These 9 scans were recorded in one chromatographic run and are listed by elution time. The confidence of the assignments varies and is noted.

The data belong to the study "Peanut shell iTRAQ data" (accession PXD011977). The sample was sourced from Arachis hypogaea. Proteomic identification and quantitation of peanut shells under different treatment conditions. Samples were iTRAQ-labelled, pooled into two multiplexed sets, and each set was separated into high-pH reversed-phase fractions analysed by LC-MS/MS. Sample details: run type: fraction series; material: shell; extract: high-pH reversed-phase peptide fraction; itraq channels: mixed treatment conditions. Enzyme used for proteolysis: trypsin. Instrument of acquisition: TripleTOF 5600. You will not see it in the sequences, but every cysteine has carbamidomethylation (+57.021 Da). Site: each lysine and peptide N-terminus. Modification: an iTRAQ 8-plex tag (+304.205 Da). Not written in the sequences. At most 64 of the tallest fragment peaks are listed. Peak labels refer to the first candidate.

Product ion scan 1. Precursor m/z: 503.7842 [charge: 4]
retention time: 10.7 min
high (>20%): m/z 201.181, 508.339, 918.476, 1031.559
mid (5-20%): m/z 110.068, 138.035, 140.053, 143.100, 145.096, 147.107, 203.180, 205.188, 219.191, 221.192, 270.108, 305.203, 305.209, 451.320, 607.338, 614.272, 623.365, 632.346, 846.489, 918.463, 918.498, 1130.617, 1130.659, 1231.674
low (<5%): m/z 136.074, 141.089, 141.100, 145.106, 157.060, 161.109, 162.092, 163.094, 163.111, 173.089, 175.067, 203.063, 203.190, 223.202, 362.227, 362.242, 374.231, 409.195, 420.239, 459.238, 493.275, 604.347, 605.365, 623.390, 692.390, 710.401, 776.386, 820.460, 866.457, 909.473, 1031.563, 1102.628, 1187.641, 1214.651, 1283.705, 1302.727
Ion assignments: 451.32: y(1); 508.34: y(2); 623.37: y(3); 710.40: y(4); 493.28: b(2); 918.48: b(6); 1031.56: b(7); 1130.62: b(8); 1231.67: b(9); 1302.73: b(10); 692.39: y(4)-18; 632.35: b(3)-17; 1214.65: b(9)-17; 607.34: b(9)-18^2+; 1102.63: a(8); 270.11: PGD internal
Likeliest peptide: GMRPGDIVTASN(+0.98)GK (good, 90%)
Precursor error: +4.7 ppm
Measured neutral mass: 2011.108 Da

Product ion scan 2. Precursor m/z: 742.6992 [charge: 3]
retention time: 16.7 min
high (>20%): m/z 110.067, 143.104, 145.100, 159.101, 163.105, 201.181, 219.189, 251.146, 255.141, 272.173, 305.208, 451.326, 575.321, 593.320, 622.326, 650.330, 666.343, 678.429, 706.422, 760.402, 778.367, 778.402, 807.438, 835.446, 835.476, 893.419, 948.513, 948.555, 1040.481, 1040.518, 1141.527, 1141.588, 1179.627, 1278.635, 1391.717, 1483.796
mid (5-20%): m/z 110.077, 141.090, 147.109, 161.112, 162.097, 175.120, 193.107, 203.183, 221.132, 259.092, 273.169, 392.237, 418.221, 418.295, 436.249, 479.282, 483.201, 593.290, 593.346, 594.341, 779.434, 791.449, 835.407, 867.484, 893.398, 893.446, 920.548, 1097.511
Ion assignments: 175.12: y(1); 272.17: y(2); 650.33: y(5); 893.42: y(7); 1040.48: y(8); 1141.53: y(9); 479.28: b(2); 593.32: b(3); 835.45: b(5); 948.51: b(6); 255.14: y(2)-17
Likeliest peptide: SSNIEIHTFNQ(+0.98)SQYPR (fair, 75%); or SSNIEIHTFN(+0.98)QSQYPR (speculative, 20%)
The site of the modification is ambiguous.
Measured neutral mass: 2225.076 Da

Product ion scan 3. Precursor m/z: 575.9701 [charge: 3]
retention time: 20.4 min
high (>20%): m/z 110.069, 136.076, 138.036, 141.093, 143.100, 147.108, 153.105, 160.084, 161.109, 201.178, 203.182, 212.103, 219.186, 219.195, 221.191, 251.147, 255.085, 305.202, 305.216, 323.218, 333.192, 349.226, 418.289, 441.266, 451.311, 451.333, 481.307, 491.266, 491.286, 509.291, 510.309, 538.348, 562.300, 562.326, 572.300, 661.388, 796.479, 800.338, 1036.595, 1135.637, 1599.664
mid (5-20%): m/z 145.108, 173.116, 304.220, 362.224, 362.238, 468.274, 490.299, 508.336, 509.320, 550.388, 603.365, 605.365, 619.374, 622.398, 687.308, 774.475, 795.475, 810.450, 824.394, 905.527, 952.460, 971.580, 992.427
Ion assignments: 572.30: y(4); 824.39: y(6); 952.46: y(7); 491.29: b(2); 562.33: b(3); 661.39: b(4); 774.48: b(5); 110.07: imm(H); 305.22: intact tag
Likeliest peptide: AN(+0.98)AVIQHDWNPR (fair, 65%)
Measured neutral mass: 1724.888 Da

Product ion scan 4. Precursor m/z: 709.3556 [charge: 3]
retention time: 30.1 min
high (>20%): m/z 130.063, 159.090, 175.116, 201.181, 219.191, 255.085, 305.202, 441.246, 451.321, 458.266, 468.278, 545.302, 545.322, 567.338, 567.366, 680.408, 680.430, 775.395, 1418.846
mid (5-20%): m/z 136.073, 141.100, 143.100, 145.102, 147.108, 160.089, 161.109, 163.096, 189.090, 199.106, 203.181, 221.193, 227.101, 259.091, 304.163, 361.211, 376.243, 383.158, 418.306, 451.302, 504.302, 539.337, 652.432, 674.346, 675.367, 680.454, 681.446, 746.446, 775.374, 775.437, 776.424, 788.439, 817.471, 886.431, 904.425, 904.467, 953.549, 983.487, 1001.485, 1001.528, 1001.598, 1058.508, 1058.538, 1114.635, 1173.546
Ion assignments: 175.12: y(1); 458.27: y(4); 545.30: y(5); 674.35: y(6); 775.40: y(7); 904.43: y(8); 1001.49: y(9); 1058.51: y(10); 1173.55: y(11); 468.28: b(1); 567.34: b(2); 680.43: b(3); 953.55: b(5); 441.25: y(4)-17; 886.43: y(8)-18; 983.49: y(9)-18; 652.43: a(3); 199.11: PE-28 internal; 227.10: PE internal; 159.09: imm(W)
Likeliest peptide: YVLWSN(+0.98)GPETESPSVR (good, 95%); or YVLWSNGPETESPSVR via the M+1 peak (speculative, 5%)
Either deamidation, or the instrument picked a heavier isotope.
Precursor error: -8.7 ppm
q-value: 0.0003
Measured neutral mass: 2125.045 Da

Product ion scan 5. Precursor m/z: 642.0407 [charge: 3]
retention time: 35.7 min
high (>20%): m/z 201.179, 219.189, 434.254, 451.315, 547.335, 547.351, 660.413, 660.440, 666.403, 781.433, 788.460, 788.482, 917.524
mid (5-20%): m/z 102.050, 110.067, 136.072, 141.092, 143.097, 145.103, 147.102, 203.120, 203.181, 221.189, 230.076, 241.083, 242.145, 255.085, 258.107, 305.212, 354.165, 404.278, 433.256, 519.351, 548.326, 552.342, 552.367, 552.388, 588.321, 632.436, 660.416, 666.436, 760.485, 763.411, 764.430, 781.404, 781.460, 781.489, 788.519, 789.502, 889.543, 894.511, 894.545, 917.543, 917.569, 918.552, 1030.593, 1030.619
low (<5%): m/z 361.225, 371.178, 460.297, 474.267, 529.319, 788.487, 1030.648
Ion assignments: 451.32: y(1); 552.37: y(2); 666.40: y(3); 781.43: y(4); 894.51: y(5); 434.25: b(1); 547.34: b(2); 660.42: b(3); 788.48: b(4); 917.52: b(5); 1030.62: b(6); 763.41: y(4)-18; 529.32: b(2)-18; 519.35: a(2); 632.44: a(3); 760.49: a(4); 230.08: N(+0.98)N internal; 258.11: QE internal; 305.21: intact tag
Likeliest peptide: EILQEIIN(+0.98)NTK (good, 85%)
Precursor error: -7.0 ppm
Species: Arachis hypogaea
Measured neutral mass: 1923.100 Da

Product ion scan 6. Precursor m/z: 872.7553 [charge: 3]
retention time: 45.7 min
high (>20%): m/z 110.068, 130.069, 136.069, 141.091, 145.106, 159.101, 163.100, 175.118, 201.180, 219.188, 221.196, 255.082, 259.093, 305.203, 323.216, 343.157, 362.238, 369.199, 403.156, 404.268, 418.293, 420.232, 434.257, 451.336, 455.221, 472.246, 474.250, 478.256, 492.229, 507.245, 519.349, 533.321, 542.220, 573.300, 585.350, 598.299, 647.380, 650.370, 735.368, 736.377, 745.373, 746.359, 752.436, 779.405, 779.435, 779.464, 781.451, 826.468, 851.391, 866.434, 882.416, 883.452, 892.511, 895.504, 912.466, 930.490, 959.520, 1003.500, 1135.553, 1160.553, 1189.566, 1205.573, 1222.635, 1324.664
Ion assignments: 175.12: y(1); 472.25: y(4); 585.35: y(5); 745.37: y(6); 882.42: y(7); 507.25: y(8)^2+; 1160.55: y(9); 519.35: b(2); 779.44: b(4); 892.51: b(5); 1222.64: b(9); 455.22: y(4)-17
Likeliest peptide: TLMEIAGSN(+0.98)AYFMHCLPAER (tentative, 45%); or TLMEIAGSNAYFMHCLPAER via the M+1 peak (tentative, 40%)
Either deamidation, or the instrument picked a heavier isotope.
Species: Arachis hypogaea
Measured neutral mass: 2615.244 Da

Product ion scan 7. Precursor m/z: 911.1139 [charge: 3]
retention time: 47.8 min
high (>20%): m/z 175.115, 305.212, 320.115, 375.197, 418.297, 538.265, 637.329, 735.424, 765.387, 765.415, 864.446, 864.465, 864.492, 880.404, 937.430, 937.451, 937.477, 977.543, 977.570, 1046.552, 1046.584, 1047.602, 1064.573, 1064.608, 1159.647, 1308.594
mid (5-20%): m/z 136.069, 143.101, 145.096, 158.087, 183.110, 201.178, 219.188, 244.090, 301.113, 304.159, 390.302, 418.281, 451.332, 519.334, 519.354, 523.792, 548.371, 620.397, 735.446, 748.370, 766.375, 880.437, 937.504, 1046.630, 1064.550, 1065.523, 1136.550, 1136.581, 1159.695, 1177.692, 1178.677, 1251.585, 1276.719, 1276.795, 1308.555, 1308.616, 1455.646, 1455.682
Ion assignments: 304.16: y(2); 375.20: y(3); 538.27: y(4); 637.33: y(5); 765.39: y(6); 880.40: y(7); 937.43: y(8); 1136.55: y(10); 1251.59: y(11); 1308.59: y(12); 1455.65: y(13); 418.30: b(1); 519.35: b(2); 620.40: b(3); 735.42: b(4); 864.47: b(5); 977.54: b(6); 1064.57: b(7); 1276.72: b(9); 748.37: y(6)-17; 1046.55: b(7)-18; 1159.65: b(8)-18; 390.30: a(1); 244.09: N(+0.98)Q internal; 301.11: QGN(+0.98) internal; 305.21: intact tag
Likeliest peptide: ITTDEISIVFGDAQGN(+0.98)QVYAER (good, 95%)
Precursor error: -16.7 ppm
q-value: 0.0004
Measured neutral mass: 2730.320 Da

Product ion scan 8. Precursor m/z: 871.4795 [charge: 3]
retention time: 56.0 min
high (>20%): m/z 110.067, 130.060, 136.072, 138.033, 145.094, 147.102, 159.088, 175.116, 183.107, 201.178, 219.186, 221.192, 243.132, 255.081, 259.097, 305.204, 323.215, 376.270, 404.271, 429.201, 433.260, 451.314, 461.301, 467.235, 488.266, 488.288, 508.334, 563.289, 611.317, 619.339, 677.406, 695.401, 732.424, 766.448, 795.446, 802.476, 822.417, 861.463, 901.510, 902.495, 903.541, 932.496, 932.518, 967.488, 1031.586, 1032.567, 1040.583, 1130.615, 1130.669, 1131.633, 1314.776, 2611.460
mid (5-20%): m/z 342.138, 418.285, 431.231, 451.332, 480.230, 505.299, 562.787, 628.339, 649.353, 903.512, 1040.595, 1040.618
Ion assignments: 451.31: y(1); 508.33: y(2); 802.48: y(4); 903.51: y(5); 1040.58: y(6); 649.35: y(9)^2+; 619.34: b(3); 732.42: b(4); 861.46: b(5); 932.50: b(6); 1031.59: b(7); 1130.62: b(8); 1314.78: b(10); 2611.46: parent
Likeliest peptide: QGEIEAVVIATGVHTFFGK via the M+1 peak (firm, 99%)
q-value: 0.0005
Measured neutral mass: 2611.417 Da (M+1 peak)

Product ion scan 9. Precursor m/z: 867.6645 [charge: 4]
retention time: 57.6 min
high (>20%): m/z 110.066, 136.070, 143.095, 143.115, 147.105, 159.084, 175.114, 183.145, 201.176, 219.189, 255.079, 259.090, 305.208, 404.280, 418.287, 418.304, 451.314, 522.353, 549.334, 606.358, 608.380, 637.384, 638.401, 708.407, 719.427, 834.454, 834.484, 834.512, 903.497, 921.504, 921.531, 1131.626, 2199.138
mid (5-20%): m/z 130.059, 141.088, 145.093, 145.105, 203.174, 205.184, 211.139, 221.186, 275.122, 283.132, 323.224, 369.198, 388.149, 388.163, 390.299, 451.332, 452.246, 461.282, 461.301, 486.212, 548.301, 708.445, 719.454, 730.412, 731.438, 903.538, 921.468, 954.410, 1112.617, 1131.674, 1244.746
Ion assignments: 451.31: y(1); 522.35: y(2); 637.38: y(3); 708.41: y(4); 418.30: b(1); 549.33: b(2); 606.36: b(3); 719.45: b(4); 834.48: b(5); 921.50: b(6); 1131.63: b(8); 1244.75: b(9); 903.50: b(6)-18; 390.30: a(1)
Likeliest peptide: LMGLDSPLLSTIHHMMDMSDDNADAK via the M+1 peak (fair, 65%); or LMGLDSPLLSTIHHMMDMSDDN(+0.98)ADAK (speculative, 25%)
Either deamidation, or the instrument picked a heavier isotope.
Measured neutral mass: 3466.629 Da (M+1 peak)